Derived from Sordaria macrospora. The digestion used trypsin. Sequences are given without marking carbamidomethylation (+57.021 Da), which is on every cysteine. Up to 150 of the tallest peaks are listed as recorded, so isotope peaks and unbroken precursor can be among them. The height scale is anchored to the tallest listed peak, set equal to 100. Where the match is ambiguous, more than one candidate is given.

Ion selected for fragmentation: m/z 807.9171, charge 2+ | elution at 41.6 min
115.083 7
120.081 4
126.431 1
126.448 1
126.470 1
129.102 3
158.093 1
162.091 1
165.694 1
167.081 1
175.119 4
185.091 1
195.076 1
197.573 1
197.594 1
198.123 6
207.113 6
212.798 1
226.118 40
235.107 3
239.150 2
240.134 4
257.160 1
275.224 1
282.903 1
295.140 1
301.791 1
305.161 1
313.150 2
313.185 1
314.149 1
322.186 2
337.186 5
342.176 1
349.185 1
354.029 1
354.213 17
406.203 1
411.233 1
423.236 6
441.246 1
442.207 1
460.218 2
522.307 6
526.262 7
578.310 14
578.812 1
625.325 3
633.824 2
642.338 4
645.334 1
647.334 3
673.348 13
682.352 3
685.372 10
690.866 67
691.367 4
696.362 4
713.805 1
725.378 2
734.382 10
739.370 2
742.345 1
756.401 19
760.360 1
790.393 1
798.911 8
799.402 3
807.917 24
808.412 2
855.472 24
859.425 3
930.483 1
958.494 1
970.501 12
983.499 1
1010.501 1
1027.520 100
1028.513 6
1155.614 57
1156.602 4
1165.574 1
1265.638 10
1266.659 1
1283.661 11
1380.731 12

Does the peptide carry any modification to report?
No modifications to list.

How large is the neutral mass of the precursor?
(m/z − 1.00728) × 2 = 1613.820 Da.

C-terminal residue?
Arginine (R).

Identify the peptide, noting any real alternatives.
FSPQKGDVAYVTFR (99%)

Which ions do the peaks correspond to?
y1 = 175.119 | y2 = 322.186 | y3 = 423.236 | y4 = 522.307 | y5 = 685.372 | y6 = 756.401 | y7 = 855.472 | y8 = 970.501 | y9 = 1027.520 | y10 = 1155.614 | y10++ = 578.310 | y11 = 1283.661 | y11++ = 642.338 | y12 = 1380.731 | y12++ = 690.866 | y13++ = 734.382 | b2 = 235.107 | b4 = 460.218 | b6 = 645.334 | b7 = 760.360 | b8 = 859.425 | b12++ = 647.334 | y1-NH3 = 158.093 | y2-NH3 = 305.161 | y3-NH3 = 406.203 | y6-NH3 = 739.370 | y9-NH3 = 1010.501 | y11-NH3 = 1266.659 | y11-NH3++ = 633.824 | y12-NH3++ = 682.352 | y13-H2O++ = 725.378 | b3-H2O = 314.149 | b4-H2O = 442.207 | b7-H2O = 742.345 | a2 = 207.113 | precursor-H2O++ = 798.911 | precursor-NH3++ = 799.402 | precursor++ = 807.917 | int. SP-H2O = 167.081 | int. SP = 185.091 | int. PQ-CO = 198.123 | int. PQ = 226.118 | int. QK = 257.160 | int. SPQ-H2O = 295.140 | int. SPQ = 313.150 | int. PQK = 354.213 | int. PQKG = 411.233 | int. SPQK = 441.246 | int. PQKGD = 526.262 | int. PQKGDV = 625.325 | immonium F = 120.081 | y10++ M+1 = 578.812 | y12++ M+1 = 691.367 | precursor++ M+1 = 808.412

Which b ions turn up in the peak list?
b2, b4, b6, b7, b8 and b12.

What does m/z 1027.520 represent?
At m/z 1027.520: y9, corresponding to the last 9 residues (GDVAYVTFR), charge 1+.

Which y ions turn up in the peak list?
y1, y2, y3, y4, y5, y6, y7, y8, y9, y10, y11, y12 and y13.

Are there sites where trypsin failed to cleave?
1 skipped, after K5.